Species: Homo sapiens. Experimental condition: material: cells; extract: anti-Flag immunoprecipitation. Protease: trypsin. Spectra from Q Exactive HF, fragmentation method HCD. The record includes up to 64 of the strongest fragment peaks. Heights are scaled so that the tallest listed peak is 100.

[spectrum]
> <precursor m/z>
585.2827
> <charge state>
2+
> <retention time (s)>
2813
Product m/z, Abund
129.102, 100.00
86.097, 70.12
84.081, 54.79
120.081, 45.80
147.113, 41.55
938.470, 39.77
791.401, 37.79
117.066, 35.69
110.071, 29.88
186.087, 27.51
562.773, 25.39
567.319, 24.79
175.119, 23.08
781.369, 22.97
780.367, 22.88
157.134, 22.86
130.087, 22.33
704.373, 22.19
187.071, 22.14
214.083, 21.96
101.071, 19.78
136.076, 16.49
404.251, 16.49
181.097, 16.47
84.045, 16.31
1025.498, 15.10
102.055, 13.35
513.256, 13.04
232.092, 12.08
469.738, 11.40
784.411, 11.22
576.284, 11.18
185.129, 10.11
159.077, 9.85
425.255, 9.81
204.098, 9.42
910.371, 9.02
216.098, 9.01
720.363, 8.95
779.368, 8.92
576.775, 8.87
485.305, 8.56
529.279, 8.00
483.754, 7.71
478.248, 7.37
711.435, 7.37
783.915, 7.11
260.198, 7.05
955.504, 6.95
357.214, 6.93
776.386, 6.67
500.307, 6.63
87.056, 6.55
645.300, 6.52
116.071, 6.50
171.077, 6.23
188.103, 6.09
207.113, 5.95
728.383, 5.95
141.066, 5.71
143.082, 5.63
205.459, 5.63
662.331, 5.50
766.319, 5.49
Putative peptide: [+57.0215]-SSFSHYSGLK 0.85 / another sequence or form 0.15
Molecular formula: C52H76N14O17
Cleavages seen: 8 of 9
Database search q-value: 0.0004
Neutral mass: 1168.551 Da
Residues the ladder does not order: S7-G8
What each peak is:
ion	m/z
imm. K-NH3	84.08
imm. L/I	86.10
imm. H	110.07
a1	117.07
imm. F	120.08
y1-H2O	129.10
y1-NH3	130.09
imm. Y	136.08
y1	147.11
a2	204.10
b2-H2O	214.08
b2	232.09
y2	260.20
y4	404.25
y8++	469.74
y9++	513.26
y5	567.32
precursor-H2O++	576.28
precursor-NH3++	576.78
y6	704.37
b6	766.32
y7	791.40
b8	910.37
y8	938.47
y9	1025.50